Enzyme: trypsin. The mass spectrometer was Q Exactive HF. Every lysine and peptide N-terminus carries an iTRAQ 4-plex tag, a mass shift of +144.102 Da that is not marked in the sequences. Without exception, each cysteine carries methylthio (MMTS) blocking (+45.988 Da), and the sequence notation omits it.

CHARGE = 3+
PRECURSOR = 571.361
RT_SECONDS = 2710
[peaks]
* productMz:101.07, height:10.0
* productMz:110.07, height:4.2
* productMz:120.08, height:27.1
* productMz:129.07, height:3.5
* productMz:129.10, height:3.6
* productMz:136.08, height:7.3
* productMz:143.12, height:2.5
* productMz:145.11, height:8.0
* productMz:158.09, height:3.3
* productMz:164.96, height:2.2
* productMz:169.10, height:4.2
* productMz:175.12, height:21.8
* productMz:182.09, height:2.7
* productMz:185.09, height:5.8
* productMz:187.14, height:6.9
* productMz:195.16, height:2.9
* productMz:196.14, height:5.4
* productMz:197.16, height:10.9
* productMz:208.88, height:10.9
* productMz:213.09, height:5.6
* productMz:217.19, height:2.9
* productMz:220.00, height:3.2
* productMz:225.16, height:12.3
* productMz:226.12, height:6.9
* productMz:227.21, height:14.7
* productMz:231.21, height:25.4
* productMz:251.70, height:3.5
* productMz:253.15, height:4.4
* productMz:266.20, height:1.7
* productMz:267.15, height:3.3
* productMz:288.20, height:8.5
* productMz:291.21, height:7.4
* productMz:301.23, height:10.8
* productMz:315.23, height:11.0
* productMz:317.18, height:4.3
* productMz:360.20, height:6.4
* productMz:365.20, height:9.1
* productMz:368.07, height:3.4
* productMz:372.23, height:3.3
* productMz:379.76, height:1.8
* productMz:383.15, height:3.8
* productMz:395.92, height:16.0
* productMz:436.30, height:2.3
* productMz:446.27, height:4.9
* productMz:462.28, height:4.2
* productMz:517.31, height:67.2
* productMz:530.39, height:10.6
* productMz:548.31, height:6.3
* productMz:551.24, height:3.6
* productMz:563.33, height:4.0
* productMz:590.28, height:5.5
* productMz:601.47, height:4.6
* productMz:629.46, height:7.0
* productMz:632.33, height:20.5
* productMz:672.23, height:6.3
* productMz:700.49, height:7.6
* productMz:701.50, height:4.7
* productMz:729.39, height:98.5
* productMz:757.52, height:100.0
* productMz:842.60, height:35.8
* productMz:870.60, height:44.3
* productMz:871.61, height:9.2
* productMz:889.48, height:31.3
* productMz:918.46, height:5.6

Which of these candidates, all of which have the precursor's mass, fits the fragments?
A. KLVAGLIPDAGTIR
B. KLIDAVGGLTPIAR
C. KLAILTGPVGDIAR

KLVAGLIPDAGTIR (A). The counts of b and y ions that match are 13 for A, 3 for B and 2 for C.

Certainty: almost certain, 99%
Labelled peaks: y1 = 175.12; y2 = 288.20; y4 = 446.27; y5 = 517.31; y6 = 632.33; y7 = 729.39; y7++ = 365.20; b2 = 530.39; b3 = 629.46; b3++ = 315.23; b4 = 700.49; b5 = 757.52; b6 = 870.60; y1-NH3 = 158.09; a3 = 601.47; a6 = 842.60; int(AG-CO) = 101.07; int(AG) = 129.07; int(PD-CO) = 185.09; int(PD) = 213.09; tag ion = 145.11